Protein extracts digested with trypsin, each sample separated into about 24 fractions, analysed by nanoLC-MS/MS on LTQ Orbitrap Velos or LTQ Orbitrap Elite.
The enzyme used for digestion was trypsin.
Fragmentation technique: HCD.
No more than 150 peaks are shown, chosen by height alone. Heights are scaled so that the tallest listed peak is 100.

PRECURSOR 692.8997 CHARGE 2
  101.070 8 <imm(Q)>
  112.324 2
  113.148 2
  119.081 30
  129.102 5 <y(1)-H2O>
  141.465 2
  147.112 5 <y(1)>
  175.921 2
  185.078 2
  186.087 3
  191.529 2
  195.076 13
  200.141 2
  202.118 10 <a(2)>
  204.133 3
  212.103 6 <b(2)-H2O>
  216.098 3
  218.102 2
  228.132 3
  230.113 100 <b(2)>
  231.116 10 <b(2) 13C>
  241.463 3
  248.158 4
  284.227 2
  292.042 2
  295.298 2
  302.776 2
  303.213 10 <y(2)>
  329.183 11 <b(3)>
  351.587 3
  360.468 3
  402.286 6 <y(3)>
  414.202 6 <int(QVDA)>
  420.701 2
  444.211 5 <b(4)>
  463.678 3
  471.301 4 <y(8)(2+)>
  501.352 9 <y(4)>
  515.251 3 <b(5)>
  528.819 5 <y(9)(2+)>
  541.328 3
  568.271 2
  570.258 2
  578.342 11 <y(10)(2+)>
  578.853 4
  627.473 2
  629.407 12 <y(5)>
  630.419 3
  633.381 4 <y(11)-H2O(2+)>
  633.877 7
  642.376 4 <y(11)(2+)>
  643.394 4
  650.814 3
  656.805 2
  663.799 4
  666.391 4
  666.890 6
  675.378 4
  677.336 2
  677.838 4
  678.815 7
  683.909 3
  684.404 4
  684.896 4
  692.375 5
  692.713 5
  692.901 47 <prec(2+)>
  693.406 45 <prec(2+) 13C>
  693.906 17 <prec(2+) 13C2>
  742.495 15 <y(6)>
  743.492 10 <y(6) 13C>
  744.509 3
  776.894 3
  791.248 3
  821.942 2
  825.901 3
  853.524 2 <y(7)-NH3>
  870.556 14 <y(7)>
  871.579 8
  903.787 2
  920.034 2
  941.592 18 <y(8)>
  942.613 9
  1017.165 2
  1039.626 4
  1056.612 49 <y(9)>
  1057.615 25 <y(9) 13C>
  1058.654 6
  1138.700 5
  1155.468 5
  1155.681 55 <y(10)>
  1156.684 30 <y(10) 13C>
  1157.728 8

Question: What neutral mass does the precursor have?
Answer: Taking the proton mass 1.00728 off the m/z and then multiplying by 2 gives 1383.785 Da.

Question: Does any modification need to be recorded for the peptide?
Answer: None to report.

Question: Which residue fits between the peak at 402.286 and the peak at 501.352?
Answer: The residue matching the gap of 99.066 is valine (V), residue mass 99.068.

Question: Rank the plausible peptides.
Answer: TQVDAQLQVVRK
How sure: 0.99

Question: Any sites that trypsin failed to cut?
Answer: It contains 1, located after R11.

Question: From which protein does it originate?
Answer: E3 ubiquitin-protein ligase BRE1A (RNF20, Q5VTR2), residues 793 to 804.

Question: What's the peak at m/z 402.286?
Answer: The ion observed at m/z 402.286 is y(3). It represents the last 3 residues (VRK), charge 1+.

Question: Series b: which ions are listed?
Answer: b2, b3, b4 and b5.